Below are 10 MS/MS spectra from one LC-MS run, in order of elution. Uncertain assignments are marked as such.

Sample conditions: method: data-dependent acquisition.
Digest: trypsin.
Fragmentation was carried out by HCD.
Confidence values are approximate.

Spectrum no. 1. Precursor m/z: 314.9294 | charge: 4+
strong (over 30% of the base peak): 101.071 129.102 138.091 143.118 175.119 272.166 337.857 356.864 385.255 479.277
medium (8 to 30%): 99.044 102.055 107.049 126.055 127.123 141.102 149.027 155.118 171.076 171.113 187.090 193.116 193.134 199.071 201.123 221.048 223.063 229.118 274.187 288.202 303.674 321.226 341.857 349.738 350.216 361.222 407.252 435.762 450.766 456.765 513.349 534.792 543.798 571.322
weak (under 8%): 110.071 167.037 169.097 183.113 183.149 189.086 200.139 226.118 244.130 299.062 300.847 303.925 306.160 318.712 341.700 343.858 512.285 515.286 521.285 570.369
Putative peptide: AVESGDK[Carbamidomethyl]KPLR (35%) / AVESGD[Carbamidomethyl]KKPLR (20%) / AVESGDKK[Carbamidomethyl]PLR (15%) / anything else (30%)
Matched peaks for the first candidate: 385.26 (y3), 143.12 (a2), 175.12 (y1), 479.28 (y8²⁺), 349.74 (y5²⁺), 102.06 (Imm-E), 543.80 (y9²⁺), 193.13 (y3²⁺), 288.20 (y2), 513.35 (y4), 435.76 (y7²⁺), 171.11 (b2), 407.25 (y6²⁺), 534.79 (y9-H2O²⁺)

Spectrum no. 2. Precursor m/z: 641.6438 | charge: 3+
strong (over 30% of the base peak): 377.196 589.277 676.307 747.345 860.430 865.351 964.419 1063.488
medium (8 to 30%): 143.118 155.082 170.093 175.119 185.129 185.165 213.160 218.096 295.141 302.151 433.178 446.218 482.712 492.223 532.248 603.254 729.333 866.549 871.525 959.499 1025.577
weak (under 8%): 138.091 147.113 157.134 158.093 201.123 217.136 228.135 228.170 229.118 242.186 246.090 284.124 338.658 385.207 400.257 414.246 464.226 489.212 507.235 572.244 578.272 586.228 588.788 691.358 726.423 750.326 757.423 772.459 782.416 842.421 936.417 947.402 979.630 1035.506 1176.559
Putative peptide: [Carbamyl]-KGEMNFDVVIASPDAMR (70%) / anything else (30%)
Matched peaks: 747.35 (y7), 964.42 (b8), 1063.49 (b9), 676.31 (y6), 860.43 (y8), 589.28 (y5), 865.35 (b7), 377.20 (y3), 295.14 (y5²⁺), 185.17 (int(VI-CO)), 175.12 (y1), 532.25 (b9²⁺), 213.16 (int(VI)), 959.50 (y9), 492.22 (y4), 433.18 (b7²⁺), 482.71 (b8²⁺), 218.10 (int(MN-CO)), 185.13 (int(IA)), 603.25 (b5), 729.33 (y7-H2O), 750.33 (b6), 284.12 (int(PDA)), 246.09 (int(MN)), 157.13 (int(IA-CO)), 572.24 (y5-NH3), 586.23 (b5-NH3), 338.66 (y6²⁺), 842.42 (y8-H2O), 588.79 (b10²⁺), 489.21 (b4), 158.09 (y1-NH3)

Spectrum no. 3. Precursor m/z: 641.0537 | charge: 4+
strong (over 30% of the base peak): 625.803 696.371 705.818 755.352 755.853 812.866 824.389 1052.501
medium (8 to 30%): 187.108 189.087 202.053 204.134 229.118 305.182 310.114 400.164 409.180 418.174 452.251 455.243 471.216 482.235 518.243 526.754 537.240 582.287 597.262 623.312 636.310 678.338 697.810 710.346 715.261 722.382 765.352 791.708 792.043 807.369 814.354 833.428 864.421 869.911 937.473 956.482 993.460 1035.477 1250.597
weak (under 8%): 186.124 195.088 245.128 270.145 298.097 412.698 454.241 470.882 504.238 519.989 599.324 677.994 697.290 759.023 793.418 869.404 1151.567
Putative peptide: STVGHDLNLDVC[Carbamidomethyl]SK[Acetyl]C[Carbamidomethyl]HPFFTGK (90%)
Precursor mass error: +0.7 ppm
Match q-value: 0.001
Matched peaks: 705.82 (y11²⁺), 824.39 (b8), 696.37 (y6), 625.80 (y10²⁺), 755.85 (y12²⁺ iso1), 1052.50 (b10), 812.87 (y13²⁺), 755.35 (y12²⁺), 305.18 (y3), 204.13 (y2), 710.35 (b7), 526.75 (b10²⁺), 189.09 (b2), 597.26 (b6), 187.11 (y2-NH3), 1035.48 (b10-NH3), 993.46 (y8), 452.25 (y4), 792.04 (y20³⁺ iso1), 1250.60 (y10), 310.11 (int(GHD)), 833.43 (y7), 418.17 (int(C[Carbamidomethyl]SK[Acetyl])), 937.47 (b9), 869.91 (y14²⁺ iso1), 229.12 (int(DL)), 582.29 (y9²⁺), 791.71 (y20³⁺), 807.37 (b8-NH3), 409.18 (int(VGHD)), 471.22 (y11³⁺ iso1), 518.24 (b10-NH3²⁺), 482.24 (b5), 400.16 (int(C[Carbamidomethyl]SK[Acetyl]-H2O)), 412.70 (b8²⁺), 599.32 (y5), 195.09 (int(GH)), 470.88 (y11³⁺), 1151.57 (b11), 245.13 (int(PF)), 186.12 (y2-H2O), 298.10 (int(C[Carbamidomethyl]H)), 869.40 (y14²⁺), 454.24 (a5), 270.15 (b3-H2O)

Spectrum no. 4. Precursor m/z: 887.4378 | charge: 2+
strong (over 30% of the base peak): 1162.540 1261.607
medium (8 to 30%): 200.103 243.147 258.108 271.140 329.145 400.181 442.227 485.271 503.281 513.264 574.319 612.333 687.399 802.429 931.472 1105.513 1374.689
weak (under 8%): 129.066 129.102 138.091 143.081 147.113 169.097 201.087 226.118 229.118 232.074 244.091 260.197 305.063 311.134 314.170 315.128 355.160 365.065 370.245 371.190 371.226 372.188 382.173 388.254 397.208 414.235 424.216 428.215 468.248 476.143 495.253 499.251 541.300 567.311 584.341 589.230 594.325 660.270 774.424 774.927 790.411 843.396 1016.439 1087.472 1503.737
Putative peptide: unidentified

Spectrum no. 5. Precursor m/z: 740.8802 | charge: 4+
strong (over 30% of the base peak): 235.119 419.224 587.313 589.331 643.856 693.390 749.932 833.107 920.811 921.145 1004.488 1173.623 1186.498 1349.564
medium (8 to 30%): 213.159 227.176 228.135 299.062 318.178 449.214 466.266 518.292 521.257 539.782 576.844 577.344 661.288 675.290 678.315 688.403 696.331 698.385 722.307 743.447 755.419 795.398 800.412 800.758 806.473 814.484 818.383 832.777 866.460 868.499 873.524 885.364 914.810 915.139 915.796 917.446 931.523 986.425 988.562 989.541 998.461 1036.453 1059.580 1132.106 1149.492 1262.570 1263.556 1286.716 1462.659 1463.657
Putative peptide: AEYTPHVDTGDYIIVLNADK[Carbamidomethyl]VAVTGNK (60%) / AEYTPHVDTGDYIIVLNAD[Carbamidomethyl]KVAVTGNK (5%) / anything else (35%)
Matched peaks for the first candidate: 921.15 (y25³⁺ iso1), 749.93 (y14²⁺), 693.39 (y13²⁺), 1349.56 (b12), 643.86 (y12²⁺), 1186.50 (b11), 920.81 (y25³⁺), 419.22 (y4), 589.33 (y6), 1173.62 (y11), 587.31 (y11²⁺), 235.12 (int(PH)), 688.40 (y7), 806.47 (y15²⁺), 1463.66 (b13 iso1), 1059.58 (y10), 1462.66 (b13), 832.78 (y23³⁺), 1286.72 (y12), 213.16 (int(IV)), 518.29 (y5), 318.18 (y3), 873.52 (y8), 800.41 (y22³⁺), 866.46 (y24³⁺), 449.21 (int(PHVD)), 228.14 (int(LN)), 675.29 (b12²⁺), 227.18 (int(II))

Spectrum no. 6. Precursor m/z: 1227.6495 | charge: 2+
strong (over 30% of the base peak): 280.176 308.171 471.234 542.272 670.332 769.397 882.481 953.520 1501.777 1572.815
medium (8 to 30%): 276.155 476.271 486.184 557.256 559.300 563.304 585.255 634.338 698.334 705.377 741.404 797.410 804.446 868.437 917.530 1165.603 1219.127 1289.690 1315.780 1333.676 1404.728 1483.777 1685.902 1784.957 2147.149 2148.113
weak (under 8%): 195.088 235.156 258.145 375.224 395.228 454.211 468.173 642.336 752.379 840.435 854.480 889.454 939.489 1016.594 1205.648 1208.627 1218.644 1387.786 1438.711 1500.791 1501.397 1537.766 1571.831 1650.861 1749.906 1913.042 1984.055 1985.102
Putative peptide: unknown

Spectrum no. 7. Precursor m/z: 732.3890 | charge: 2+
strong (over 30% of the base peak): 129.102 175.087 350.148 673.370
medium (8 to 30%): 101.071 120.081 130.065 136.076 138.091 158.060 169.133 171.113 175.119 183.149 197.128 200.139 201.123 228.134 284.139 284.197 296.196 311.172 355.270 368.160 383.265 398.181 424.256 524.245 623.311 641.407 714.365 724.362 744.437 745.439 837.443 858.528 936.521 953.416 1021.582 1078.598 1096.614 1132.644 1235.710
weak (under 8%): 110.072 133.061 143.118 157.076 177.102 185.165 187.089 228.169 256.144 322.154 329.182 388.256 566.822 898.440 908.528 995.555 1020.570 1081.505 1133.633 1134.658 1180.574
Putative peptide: LGIVKPWNSTWY (99%)
Precursor mass error: +1.7 ppm
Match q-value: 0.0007
Matched peaks: 350.15 (y2-H2O), 284.20 (b3), 368.16 (y2), 1096.61 (b10), 383.27 (b4), 1078.60 (b10-H2O), 171.11 (b2), 953.42 (y7), 296.20 (b6-NH3²⁺), 355.27 (a4), 136.08 (Imm-Y), 143.12 (a2), 1081.51 (y8), 1180.57 (y9), 995.56 (b9), 908.53 (b8)

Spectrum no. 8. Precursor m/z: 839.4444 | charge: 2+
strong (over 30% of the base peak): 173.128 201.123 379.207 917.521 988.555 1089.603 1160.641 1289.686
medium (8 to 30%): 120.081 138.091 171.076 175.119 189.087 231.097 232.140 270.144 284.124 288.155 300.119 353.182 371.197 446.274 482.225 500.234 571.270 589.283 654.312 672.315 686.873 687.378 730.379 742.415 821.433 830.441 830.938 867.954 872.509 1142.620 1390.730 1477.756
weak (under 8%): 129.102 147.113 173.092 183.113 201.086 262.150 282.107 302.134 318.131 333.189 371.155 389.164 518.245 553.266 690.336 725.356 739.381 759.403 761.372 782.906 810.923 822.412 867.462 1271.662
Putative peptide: SLSTEATAKIVSE[Dehydrated]FGR (50%) / SLSTEATAKIVS[Dehydrated]EFGR (35%) / anything else (15%)
Matched peaks for the first candidate: 1160.64 (y11), 1089.60 (y10), 917.52 (y8), 988.56 (y9), 173.13 (a2), 201.12 (b2), 1289.69 (y12), 379.21 (y3), 1477.76 (y14), 232.14 (y2), 171.08 (int(ST-H2O)), 830.94 (prec-H2O²⁺ iso1), 175.12 (y1), 120.08 (Imm-F), 1390.73 (y13), 500.23 (b5-H2O), 300.12 (int(STE-H2O)), 672.32 (b7-H2O), 830.44 (prec-H2O²⁺), 270.14 (b3-H2O), 571.27 (b6-H2O), 1142.62 (y11-H2O), 730.38 (y14-H2O²⁺), 288.16 (b3), 589.28 (b6), 189.09 (int(ST)), 284.12 (int(TEA-H2O)), 231.10 (int(TE)), 690.34 (b7), 318.13 (int(STE)), 183.11 (b2-H2O), 1271.66 (y12-H2O), 302.13 (int(TEA)), 739.38 (y14²⁺), 389.16 (int(STEA)), 518.25 (b5), 173.09 (int(AT)), 201.09 (int(EA)), 761.37 (b8)

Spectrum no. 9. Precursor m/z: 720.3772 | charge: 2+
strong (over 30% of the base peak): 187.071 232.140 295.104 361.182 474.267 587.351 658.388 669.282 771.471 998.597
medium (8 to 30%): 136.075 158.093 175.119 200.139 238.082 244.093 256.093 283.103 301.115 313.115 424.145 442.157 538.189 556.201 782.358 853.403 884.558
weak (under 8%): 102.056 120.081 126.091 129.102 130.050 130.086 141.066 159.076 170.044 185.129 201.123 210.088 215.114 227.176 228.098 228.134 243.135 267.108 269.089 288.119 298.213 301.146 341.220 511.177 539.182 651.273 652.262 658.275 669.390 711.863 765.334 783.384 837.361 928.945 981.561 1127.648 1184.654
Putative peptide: GN[Ammonia-loss]TGENLLALLEGR (70%) / anything else (30%)
Matched peaks: 658.39 (y6), 771.47 (y7), 669.28 (b7), 587.35 (y5), 187.07 (int(GE)), 474.27 (y4), 295.10 (b4-H2O), 232.14 (y2), 998.60 (y9), 361.18 (y3), 556.20 (b6), 238.08 (b3-H2O), 442.16 (b5), 884.56 (y8), 313.12 (b4), 301.12 (int(GEN)), 424.15 (b5-H2O), 256.09 (b3), 175.12 (y1), 853.40 (b9), 538.19 (b6-H2O), 244.09 (int(EN)), 158.09 (y1-NH3), 283.10 (int(GEN-H2O)), 200.14 (int(NL-CO)), 651.27 (b7-H2O), 228.13 (int(NL)), 159.08 (int(TG)), 298.21 (int(LLA)), 228.10 (a3), 652.26 (b7-NH3), 185.13 (int(LA)), 288.12 (int(TGE)), 1184.65 (y11), 102.06 (Imm-E), 215.11 (y2-NH3), 243.14 (int(LE)), 1127.65 (y10), 765.33 (b8-NH3), 227.18 (int(LL)), 341.22 (int(NLL)), 141.07 (int(TG-H2O)), 711.86 (prec-NH3²⁺)

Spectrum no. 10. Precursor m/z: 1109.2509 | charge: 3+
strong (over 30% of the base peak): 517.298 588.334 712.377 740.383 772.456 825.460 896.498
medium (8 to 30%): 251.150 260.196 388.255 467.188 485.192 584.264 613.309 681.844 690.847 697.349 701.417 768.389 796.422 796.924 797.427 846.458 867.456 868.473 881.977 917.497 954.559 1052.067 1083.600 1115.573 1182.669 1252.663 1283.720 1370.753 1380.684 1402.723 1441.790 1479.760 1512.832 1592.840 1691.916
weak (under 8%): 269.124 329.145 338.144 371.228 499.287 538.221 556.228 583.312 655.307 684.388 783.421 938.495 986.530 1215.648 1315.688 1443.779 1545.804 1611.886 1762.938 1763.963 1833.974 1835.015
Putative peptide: unidentified